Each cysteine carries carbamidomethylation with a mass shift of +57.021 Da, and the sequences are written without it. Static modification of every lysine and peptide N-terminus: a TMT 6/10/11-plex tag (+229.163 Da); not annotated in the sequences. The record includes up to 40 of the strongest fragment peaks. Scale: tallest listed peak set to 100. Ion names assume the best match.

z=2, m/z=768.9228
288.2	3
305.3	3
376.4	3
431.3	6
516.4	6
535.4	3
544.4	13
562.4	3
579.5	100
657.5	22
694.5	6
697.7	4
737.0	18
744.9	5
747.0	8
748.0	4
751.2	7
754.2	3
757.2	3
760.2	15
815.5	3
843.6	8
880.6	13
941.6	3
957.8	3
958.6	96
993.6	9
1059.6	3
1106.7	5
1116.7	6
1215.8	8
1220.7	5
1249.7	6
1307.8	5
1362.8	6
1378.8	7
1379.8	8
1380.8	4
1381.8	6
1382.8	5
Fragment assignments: y5 at 579.5, y6 +D at 694.5, y7 +W at 880.6, y8 +L at 993.6, y9 +L at 1106.7, y10 +N at 1220.7, b2 +SN at 431.3, b3 +L at 544.4, b4 +L at 657.5, b5 +W at 843.6, b6 +D at 958.6, b7 +T at 1059.6, b8 +G at 1116.7, b9 +V at 1215.8, b10 +F at 1362.8, y2-NH3 at 305.3, y5-NH3 at 562.4, b6-NH3 at 941.6, a3 at 516.4, a5 at 815.5, parent-H2O^2+ at 760.2
Rank 1: SNLLWDTGVFR (very strong, 99%)
Calculated mass: 1535.8299 Da; Precursor mass error: +0.7 ppm; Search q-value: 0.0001; Measured neutral mass: 1535.831 Da; Order taken from the database: none

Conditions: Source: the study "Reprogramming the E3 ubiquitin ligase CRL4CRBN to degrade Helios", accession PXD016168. Biological source: Homo sapiens. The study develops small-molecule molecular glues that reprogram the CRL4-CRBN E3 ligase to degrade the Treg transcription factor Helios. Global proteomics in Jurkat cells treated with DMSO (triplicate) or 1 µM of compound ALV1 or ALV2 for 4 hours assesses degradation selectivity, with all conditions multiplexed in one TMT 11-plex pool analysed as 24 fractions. Sample details: run type: fraction series; strain: Jurkat; material: cells; health: T-cell acute lymphoblastic leukemia cell line; time: 4 hours; tmt channels: vehicle (DMSO) x3, ALV1 1 µM, ALV2 1 µM; fraction: 12. Digestion: trypsin. Note that the data were acquired on Orbitrap Fusion Lumos with CID fragmentation. MS2 resolution: low (0.5 m/z tolerance).